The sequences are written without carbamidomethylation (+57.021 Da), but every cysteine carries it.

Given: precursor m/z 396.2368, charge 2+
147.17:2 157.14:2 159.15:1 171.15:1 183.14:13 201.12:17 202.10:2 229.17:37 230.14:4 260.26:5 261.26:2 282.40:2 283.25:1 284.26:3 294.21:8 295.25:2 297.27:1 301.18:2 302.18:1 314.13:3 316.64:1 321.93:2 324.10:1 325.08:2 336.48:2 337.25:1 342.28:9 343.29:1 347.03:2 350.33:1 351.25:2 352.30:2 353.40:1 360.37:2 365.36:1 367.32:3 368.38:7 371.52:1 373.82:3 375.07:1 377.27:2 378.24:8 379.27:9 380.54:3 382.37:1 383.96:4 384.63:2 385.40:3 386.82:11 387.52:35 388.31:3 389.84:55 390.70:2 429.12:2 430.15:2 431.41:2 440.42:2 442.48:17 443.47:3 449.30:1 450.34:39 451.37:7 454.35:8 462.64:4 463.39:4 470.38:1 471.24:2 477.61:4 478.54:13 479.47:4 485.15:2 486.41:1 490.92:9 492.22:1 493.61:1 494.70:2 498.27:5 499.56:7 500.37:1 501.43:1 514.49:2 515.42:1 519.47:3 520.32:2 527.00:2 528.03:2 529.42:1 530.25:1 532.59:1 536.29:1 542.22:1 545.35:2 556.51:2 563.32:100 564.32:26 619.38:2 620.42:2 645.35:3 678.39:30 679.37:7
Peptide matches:
  LDIGVFK, 0.95
Intensity explained: 51% | Backbone bonds with an ion: 5 of 6 | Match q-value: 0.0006 | Observed mass: 790.459 Da | Order taken from the database: G4-V5
Fragment assignments:
563.32	y5
450.34	y4
229.17	b2
387.52	p-H2O++
678.39	y6
564.32	y5 13C
201.12	a2
342.28	b3
294.21	y2
451.37	y4 13C
679.37	y6 13C
498.27	b5
645.35	b6
147.17	y1

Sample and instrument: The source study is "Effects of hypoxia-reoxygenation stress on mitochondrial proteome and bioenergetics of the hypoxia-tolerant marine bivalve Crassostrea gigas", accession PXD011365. Sample source (organism): Magallana gigas. Sample conditions: material: gill mitochondria; extract: phosphoprotein-enriched mitochondrial proteins. Protein cleavage by trypsin. Low-resolution MS/MS; allow 0.5 m/z on fragment masses.